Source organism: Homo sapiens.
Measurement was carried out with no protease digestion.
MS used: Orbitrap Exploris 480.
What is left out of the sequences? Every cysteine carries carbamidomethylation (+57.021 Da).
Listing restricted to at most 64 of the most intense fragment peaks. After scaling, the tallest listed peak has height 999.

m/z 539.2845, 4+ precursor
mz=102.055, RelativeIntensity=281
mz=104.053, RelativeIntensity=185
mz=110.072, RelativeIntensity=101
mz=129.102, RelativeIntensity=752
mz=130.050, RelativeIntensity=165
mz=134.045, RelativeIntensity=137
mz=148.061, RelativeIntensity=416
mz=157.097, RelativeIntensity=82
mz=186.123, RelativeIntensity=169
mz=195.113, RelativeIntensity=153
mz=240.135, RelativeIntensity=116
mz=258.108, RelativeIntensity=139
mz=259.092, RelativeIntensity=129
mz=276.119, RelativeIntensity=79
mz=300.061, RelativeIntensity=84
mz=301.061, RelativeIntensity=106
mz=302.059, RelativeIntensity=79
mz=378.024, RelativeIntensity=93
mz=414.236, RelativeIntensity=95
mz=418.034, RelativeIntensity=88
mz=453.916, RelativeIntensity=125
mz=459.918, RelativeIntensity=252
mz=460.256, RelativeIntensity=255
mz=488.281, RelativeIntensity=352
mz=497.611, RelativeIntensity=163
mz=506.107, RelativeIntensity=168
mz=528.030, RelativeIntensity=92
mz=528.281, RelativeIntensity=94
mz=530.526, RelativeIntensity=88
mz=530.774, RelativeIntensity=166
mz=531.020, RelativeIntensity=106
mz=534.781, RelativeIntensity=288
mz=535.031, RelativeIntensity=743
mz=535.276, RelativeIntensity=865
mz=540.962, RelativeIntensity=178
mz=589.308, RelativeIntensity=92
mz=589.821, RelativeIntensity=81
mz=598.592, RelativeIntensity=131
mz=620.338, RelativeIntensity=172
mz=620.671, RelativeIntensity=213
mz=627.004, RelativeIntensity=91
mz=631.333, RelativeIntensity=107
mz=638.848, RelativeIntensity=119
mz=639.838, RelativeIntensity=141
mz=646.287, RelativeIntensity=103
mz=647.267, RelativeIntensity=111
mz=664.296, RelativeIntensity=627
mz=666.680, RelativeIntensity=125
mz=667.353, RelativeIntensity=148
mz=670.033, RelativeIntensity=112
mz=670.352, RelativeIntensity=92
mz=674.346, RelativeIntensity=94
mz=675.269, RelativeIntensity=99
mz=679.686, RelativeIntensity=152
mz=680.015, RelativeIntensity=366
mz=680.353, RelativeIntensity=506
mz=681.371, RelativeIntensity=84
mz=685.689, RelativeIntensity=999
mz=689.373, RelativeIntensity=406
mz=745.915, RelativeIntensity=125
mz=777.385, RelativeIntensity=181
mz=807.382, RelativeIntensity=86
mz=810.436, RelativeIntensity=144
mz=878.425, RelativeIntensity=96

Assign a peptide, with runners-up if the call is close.
VGKEKGKYKEETIEKMQE (99%)

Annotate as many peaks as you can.
148.061 → y1
276.119 → y2
664.296 → y5
777.385 → y6
878.425 → y7
666.680 → y16^3+
685.689 → y17^3+
157.097 → b2
414.236 → b4
638.848 → b11^2+
689.373 → b12^2+
459.918 → b12^3+
745.915 → b13^2+
497.611 → b13^3+
810.436 → b14^2+
627.004 → b16^3+
130.050 → y1-H2O
258.108 → y2-H2O
259.092 → y2-NH3
646.287 → y5-H2O
647.267 → y5-NH3
129.102 → a2
534.781 → prec-H2O^4+
535.031 → prec-NH3^4+
186.123 → internal GK
102.055 → immonium E
104.053 → immonium M
460.256 → b12^3+ isotope

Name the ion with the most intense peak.
m/z 685.689 represents y17^3+, namely the last 17 residues (GKEKGKYKEETIEKMQE), charge 3+.

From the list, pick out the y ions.
y1, y2, y5, y6, y7, y16 and y17.